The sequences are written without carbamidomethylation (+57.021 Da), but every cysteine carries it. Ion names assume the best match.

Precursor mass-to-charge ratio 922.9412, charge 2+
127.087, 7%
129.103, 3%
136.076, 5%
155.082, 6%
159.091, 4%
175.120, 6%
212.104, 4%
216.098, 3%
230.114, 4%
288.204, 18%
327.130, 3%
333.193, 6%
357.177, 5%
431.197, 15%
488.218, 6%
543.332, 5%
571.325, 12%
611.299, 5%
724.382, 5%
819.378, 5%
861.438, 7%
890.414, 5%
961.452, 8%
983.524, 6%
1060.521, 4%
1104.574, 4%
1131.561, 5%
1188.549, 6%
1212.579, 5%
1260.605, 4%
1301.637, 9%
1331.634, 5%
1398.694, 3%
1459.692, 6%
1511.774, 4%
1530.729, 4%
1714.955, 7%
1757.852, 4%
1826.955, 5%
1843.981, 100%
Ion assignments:
159.091,W immonium
175.120,y1
216.098,b3
819.378,y8
890.414,y9
961.452,y10
1060.521,y11
1131.561,y12
1260.605,y13
1331.634,y14
1459.692,y16
1530.729,y17
1757.852,y20
Candidates:
1. SGAVAGAAEAVAAGAGEWSGR [0.90]
Elemental formula: C77H121N25O28
Theoretical neutral mass: 1843.8813 Da
Share of listed intensity explained: 19%
Source protein: Terpene synthase (cyc2, A0ABY3Z9B0)
Species: Streptomyces rimosus
Neutral mass: 1843.868 Da

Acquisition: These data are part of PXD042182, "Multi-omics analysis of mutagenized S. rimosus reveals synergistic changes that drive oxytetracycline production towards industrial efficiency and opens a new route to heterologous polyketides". The origin of the sample is Streptomyces rimosus subsp. rimosus. Multi-omics comparison of wild-type Streptomyces rimosus with a classical-mutagenesis oxytetracycline hyperproducer, and a derivative in which the oxytetracycline cluster was deleted, grown in mannitol minimal medium. Label-free proteomes were taken during the oxytetracycline production phase (24 h) in biological triplicates. The runs here are MaxQuant peak-list partitions that each contain spectra from all samples. Sample conditions: material: cells. The proteins underwent trypsin digestion. Source instrument: Q Exactive HF. Fragment m/z values are singly charged equivalents where a charge could be assigned, and as recorded otherwise.